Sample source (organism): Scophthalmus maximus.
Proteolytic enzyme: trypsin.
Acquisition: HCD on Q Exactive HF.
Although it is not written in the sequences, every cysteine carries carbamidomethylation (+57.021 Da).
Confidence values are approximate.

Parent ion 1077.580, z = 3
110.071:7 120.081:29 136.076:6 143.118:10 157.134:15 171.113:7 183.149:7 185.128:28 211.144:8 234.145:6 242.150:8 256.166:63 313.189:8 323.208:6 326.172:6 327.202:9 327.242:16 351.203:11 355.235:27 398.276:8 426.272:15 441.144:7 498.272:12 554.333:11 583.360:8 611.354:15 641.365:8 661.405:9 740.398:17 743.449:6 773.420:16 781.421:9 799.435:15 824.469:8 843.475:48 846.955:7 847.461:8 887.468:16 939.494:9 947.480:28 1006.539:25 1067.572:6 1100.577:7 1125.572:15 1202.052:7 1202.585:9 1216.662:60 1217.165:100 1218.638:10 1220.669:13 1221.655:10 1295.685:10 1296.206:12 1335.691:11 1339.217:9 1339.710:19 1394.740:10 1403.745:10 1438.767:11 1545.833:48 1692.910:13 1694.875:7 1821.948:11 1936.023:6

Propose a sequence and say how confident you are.
ALAVAQSGTPGPVFIEFPIDTLYPYHLVSK (99%)

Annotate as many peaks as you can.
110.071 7 immonium H
120.081 29 immonium F
136.076 6 immonium Y
143.118 10 internal AV-CO
157.134 15 a2
171.113 7 internal AV
183.149 7 internal PI-CO
185.128 28 b2
211.144 8 internal PI
234.145 6 y2
242.150 8 internal AVA
256.166 63 b3
313.189 8 unknown
323.208 6 unknown
326.172 6 internal PID
327.202 9 unknown
327.242 16 a4
351.203 11 internal PGPV
355.235 27 b4
398.276 8 a5
426.272 15 b5
441.144 7 unknown
498.272 12 internal PGPVF
554.333 11 b6
583.360 8 y5
611.354 15 internal PGPVFI
641.365 8 b7
661.405 9 unknown
740.398 17 unknown
743.449 6 unknown
773.420 16 y13^2+
781.421 9 b9-H2O
799.435 15 b9
824.469 8 unknown
843.475 48 y7
846.955 7 y14^2+
847.461 8 y14^2+ 13C
887.468 16 unknown
939.494 9 unknown
947.480 28 unknown
1006.539 25 y8
1067.572 6 unknown
1100.577 7 unknown
1125.572 15 unknown
1202.052 7 unknown
1202.585 9 unknown
1216.662 60 y21^2+
1217.165 100 y21^2+ 13C
1218.638 10 unknown
1220.669 13 y10
1221.655 10 unknown
1295.685 10 y23^2+
1296.206 12 unknown
1335.691 11 y11
1339.217 9 y24^2+
1339.710 19 y24^2+ 13C
1394.740 10 unknown
1403.745 10 unknown
1438.767 11 y26^2+
1545.833 48 y13
1692.910 13 y14
1694.875 7 unknown
1821.948 11 y15
1936.023 6 unknown

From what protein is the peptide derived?
2-hydroxyacyl-CoA lyase 2 (ilvbl, A0A8D3DEJ6), residues 189 to 218; it is shared, with other genes numbering 2.

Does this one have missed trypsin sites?
Zero.